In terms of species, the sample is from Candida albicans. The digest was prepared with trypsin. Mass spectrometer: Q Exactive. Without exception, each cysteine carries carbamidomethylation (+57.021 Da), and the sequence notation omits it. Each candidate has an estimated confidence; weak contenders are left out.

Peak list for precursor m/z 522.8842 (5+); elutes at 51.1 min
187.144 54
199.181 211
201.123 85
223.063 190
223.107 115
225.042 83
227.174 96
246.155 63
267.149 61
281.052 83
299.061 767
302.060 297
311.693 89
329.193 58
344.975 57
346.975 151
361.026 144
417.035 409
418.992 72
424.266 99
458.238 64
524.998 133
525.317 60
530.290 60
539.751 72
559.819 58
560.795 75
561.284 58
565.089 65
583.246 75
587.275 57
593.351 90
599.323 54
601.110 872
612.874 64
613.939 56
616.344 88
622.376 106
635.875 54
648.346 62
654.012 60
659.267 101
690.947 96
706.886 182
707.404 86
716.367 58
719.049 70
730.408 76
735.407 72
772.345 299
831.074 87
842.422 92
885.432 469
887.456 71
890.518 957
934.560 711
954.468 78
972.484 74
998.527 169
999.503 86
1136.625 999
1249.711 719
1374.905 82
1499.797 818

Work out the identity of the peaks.
199.181 a(2), 201.123 internal-IS, 227.174 b(2), 311.693 y(5)^2+, 424.266 y(7)^2+, 525.317 y(4), 616.344 y(11)-H2O^2+, 622.376 y(5), 706.886 y(12)^2+, 885.432 b(7), 934.560 y(8), 998.527 b(8), 1136.625 y(10), 1249.711 y(11), 1499.797 y(13)

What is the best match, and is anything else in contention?
LLEERDELISYISDSPKPPPRR - 0.99

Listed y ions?
y4, y5, y7, y8, y10, y11, y12 and y13.

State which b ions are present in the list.
b2, b7 and b8.

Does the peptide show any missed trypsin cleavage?
The number of missed sites is 2: after R5 and R21.

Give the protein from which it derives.
6-phosphogluconolactonase-like protein (SOL3, Q59PZ6), residues 168 to 189.